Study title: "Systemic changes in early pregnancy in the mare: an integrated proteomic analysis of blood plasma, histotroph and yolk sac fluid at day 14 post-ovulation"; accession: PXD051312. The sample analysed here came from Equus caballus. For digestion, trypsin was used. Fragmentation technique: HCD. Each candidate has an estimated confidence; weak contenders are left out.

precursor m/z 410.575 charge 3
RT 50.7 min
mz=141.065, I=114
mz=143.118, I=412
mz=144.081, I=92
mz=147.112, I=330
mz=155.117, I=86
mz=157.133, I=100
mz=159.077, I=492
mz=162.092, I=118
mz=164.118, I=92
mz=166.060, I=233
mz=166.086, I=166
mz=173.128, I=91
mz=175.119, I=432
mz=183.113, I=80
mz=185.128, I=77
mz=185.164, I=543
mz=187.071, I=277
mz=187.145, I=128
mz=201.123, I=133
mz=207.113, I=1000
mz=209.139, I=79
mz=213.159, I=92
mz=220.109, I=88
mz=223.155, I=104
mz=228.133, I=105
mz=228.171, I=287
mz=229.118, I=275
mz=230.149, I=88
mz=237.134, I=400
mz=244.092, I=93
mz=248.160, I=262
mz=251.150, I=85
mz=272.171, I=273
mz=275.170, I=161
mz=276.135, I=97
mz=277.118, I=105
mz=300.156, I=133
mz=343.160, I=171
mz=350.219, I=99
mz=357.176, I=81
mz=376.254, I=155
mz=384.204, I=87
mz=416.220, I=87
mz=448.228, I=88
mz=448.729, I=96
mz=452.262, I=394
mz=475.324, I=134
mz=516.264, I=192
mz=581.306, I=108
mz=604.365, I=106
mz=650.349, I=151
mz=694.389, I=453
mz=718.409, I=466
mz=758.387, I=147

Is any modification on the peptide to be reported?
No modification to report.

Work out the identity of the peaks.
147.112 y1+, 248.160 y2+, 376.254 y3+, 475.324 y4+, 604.365 y5+, 718.409 y6+, 213.159 b2+, 230.149 y2-H2O+, 185.164 a2+, 300.156 int(LDA), 343.160 int(NEV), 357.176 int(LNE)

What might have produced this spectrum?
1. VLDALNEVKTK (99%)

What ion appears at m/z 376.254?
It is y3+ at m/z 376.254: the last 3 residues (KTK), charge 1+.

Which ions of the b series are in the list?
b2.

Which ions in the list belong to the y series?
y1, y2, y3, y4, y5 and y6.

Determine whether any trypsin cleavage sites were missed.
1, located after K9.